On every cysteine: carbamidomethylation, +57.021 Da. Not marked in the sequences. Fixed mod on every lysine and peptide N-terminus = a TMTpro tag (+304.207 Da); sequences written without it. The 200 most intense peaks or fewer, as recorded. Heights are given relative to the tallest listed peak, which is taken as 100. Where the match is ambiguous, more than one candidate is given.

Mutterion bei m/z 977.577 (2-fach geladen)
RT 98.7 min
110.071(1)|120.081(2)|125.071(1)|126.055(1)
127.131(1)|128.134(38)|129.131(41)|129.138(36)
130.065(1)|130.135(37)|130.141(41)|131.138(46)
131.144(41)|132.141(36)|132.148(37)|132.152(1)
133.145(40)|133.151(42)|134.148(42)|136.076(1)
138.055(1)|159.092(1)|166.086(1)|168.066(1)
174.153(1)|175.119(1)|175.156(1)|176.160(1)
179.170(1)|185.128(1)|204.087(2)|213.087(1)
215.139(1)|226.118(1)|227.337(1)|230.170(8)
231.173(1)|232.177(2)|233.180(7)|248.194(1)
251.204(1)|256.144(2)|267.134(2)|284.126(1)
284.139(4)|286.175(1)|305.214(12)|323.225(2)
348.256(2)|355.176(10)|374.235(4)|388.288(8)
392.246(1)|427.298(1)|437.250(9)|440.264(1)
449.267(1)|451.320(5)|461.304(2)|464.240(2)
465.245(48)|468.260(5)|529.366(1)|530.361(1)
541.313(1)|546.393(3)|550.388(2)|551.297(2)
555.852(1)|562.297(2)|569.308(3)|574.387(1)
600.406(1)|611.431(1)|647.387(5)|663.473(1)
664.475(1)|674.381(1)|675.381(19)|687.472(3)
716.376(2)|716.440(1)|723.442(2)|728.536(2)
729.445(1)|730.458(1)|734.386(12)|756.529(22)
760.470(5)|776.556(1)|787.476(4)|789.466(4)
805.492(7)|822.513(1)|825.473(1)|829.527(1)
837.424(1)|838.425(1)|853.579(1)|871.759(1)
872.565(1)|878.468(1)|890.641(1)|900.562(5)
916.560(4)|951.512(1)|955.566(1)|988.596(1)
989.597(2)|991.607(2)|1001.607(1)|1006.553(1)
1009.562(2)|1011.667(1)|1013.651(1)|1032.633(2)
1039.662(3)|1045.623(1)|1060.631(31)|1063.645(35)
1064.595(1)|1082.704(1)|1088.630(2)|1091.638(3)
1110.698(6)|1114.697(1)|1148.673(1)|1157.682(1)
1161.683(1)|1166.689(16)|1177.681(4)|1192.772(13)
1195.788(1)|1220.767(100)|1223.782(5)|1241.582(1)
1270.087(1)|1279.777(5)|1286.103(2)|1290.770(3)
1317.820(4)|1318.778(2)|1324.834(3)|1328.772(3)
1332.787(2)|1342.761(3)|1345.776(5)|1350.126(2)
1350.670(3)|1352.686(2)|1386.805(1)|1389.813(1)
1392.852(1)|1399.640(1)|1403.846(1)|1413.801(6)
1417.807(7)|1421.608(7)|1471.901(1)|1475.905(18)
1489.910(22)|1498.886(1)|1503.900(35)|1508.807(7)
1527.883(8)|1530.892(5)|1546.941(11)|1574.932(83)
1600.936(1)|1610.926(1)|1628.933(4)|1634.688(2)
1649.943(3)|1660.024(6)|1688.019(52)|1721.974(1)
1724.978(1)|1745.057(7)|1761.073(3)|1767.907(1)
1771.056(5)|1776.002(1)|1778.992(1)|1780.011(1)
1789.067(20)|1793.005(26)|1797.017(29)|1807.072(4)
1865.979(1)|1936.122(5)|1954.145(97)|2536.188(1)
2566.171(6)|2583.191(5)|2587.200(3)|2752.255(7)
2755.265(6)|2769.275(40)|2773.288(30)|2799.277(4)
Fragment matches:
120.08: imm F
127.13: tag reporter
128.13: tag reporter
129.13: tag reporter
129.14: tag reporter
130.14: tag reporter
130.14: tag reporter
131.14: tag reporter
131.14: tag reporter
132.14: tag reporter
132.15: tag reporter
132.15: tag reporter
133.15: tag reporter
133.15: tag reporter
134.15: tag reporter
159.09: imm W
166.09: y_1
185.13: AL internal
215.14: LT internal
256.14: PW-CO internal
267.13: y_2
284.14: PW internal
286.18: ALT internal
305.21: intact tag
355.18: PWA internal
437.25: a_1
465.25: b_1
468.26: PWAL internal
530.36: KP internal
546.39: LK internal
562.30: b_2
569.31: PWALT internal
647.39: a_3
675.38: b_3
716.38: y_6-H2O
716.44: KPW internal
734.39: y_6
756.53: PLLK internal
787.48: KPWA internal
829.53: LKPW internal
853.58: PLLKP internal
1039.66: PLLKPW internal
1148.67: y_7-H2O
1166.69: y_7
1192.77: a_5
1220.77: b_5
1279.78: y_8
1317.82: b_6
1392.85: y_9
1471.90: y_10-H2O
1475.91: a_7
1489.91: y_10
1503.90: b_7
1546.94: a_8
1574.93: b_8
1660.02: a_9
1688.02: b_9
1761.07: a_10
1771.06: b_10-H2O
1789.07: b_10
1954.15: precursor
Best candidate: CPLLKPWALTF (99%)
Modified residues: only the fixed ones | Backbone bonds with an ion: 10 of 10 | Measured neutral mass: 1953.139 Da

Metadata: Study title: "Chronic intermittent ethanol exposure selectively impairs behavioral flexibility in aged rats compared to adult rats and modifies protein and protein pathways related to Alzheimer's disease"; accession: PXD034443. The sample was prepared from Rattus norvegicus. Recorded for this sample: material: hippocampus; time: aged (70 weeks old at start); tmt mix: ethanol gavage and water gavage rats; fraction: 18. Protease for the digest: trypsin. The spectra were recorded on Q Exactive HF.